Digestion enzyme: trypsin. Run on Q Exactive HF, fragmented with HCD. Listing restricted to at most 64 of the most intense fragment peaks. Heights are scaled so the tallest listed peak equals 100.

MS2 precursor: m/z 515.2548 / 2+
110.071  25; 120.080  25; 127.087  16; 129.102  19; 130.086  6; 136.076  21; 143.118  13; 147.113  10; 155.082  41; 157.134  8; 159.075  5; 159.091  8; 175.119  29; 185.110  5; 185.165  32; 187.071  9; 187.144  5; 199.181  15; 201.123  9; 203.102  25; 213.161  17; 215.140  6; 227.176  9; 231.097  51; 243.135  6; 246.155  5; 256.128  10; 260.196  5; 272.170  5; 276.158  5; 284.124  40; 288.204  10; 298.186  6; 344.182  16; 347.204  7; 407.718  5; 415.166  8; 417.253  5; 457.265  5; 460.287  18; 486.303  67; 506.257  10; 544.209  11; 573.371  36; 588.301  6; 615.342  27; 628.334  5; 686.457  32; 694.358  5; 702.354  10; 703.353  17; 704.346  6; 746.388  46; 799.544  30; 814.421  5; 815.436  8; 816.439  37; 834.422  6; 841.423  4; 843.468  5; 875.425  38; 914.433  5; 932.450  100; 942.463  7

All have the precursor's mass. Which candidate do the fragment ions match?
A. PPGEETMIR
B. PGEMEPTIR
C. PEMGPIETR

B: PGEMEPTIR.

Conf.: confident, 99%
Assigned peaks: 127.087 a2+ | 155.082 b2+ | 159.075 GE-CO internal | 175.119 y1+ | 187.071 GE internal | 187.144 TI-CO internal | 215.140 TI internal | 256.128 a3+ | 284.124 b3+ | 288.204 y2+ | 415.166 b4+ | 486.303 y4+ | 506.257 prec-H2O++ | 544.209 b5+ | 615.342 y5+ | 746.388 y6+ | 875.425 y7+ | 914.433 y8-H2O+ | 932.450 y8+